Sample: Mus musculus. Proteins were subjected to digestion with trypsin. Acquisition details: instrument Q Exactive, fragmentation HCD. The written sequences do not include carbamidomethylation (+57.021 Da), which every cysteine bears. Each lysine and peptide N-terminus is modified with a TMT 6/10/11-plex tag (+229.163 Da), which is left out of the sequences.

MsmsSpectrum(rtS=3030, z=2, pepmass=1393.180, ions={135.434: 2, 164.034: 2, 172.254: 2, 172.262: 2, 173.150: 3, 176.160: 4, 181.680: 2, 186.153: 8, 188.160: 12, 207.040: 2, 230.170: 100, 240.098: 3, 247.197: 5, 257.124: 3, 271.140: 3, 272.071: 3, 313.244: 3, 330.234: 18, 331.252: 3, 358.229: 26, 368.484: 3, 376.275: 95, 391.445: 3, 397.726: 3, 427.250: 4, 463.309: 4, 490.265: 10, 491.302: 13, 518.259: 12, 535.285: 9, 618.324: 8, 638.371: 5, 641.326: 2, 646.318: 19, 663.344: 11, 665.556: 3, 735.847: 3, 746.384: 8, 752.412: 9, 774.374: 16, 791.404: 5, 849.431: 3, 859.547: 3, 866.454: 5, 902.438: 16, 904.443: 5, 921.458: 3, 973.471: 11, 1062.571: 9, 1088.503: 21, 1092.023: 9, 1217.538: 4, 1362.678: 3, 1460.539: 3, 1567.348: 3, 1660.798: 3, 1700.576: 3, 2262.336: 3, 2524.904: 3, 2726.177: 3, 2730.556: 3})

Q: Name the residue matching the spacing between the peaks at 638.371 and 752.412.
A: With a residue mass of 114.043, asparagine (N) matches the gap of 114.041.

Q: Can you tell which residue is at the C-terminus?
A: Lysine, symbol K.

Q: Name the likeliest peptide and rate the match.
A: QCQQQADEVTEIM(+15.99)LNNFDK
Confidence: 99%

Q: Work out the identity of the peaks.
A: whole tag 230.170 | y1 376.275 | b1 358.229 | b7 1088.503 | b3 646.318 | a1 330.234 | b5 902.438 | b4 774.374 | y2 491.302 | b2 518.259 | b6 973.471 | a2 490.265 | y7-CH4SO 1062.571 | y4 752.412 | a4 746.384 | a3 618.324 | y5 866.454 | y3 638.371 | b8 1217.538 | y12++ 849.431 | int. QQ 257.124